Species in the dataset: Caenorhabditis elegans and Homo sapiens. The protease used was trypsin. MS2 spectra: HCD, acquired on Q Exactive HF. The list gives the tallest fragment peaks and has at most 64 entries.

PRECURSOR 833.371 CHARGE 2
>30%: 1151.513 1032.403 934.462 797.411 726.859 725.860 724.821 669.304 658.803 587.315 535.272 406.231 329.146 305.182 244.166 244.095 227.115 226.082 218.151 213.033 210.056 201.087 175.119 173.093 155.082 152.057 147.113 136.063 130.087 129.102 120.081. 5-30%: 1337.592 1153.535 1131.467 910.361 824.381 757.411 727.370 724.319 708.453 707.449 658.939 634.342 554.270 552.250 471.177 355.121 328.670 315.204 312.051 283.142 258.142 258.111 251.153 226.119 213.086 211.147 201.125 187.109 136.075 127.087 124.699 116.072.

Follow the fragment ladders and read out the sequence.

A neutral mass of 1664.727 Da follows from the precursor at m/z 833.371 with charge 2+.

y ladder (C-terminus first), start = water + proton (19.018):
y1 147.113: +128.095 = K
y2 218.151: +71.038 = A
y3 305.182: +87.031 = S
y4 406.231: +101.049 = T
y5 535.272: +129.041 = E
y6 634.342: +99.070 = V
y7 797.411: +163.069 = Y
y8 934.462: +137.051 = H
y10 1151.513: +217.051 = a gap (could be C(+57.02) + G, in either order)
y11 1337.592: +186.079 = W
The last y ion falls 328.14 short of MH+, which corresponds to a gap that this step does not resolve

b ladder (N-terminus first), start = proton (1.007):
b2 201.087: +200.080 = a gap (could be A + E, in either order)
b3 329.146: +128.059 = Q
b? 1032.403: +703.257 = a gap that this step does not resolve
b? 1131.467: +99.064 = V

Reading, N- to C-terminus: {200.080}QW{217.051}HYVETSAK (unresolved stretches are given as masses).

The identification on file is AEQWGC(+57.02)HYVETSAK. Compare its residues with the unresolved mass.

Gap 200.080 -> AE (200.080)
Gap 217.051 -> GC(+57.02) (217.052)
The whole peptide comes to 1664.725 Da, against 1664.727 measured.

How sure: very high, 99%
Annotated peaks: 129.10 -> y1-18, 130.09 -> y1-17, 136.08 -> immonium Y, 147.11 -> y1, 173.09 -> a2, 201.09 -> b2, 201.13 -> y2-17, 218.15 -> y2, 258.11 -> internal EQ, 305.18 -> y3, 329.15 -> b3, 355.12 -> internal GC(+57.02)H, 406.23 -> y4, 535.27 -> y5, 634.34 -> y6, 669.30 -> y11^2, 724.32 -> y12-18^2, 724.82 -> y12-17^2, 797.41 -> y7, 934.46 -> y8, 1032.40 -> b8, 1131.47 -> b9, 1151.51 -> y10, 1337.59 -> y11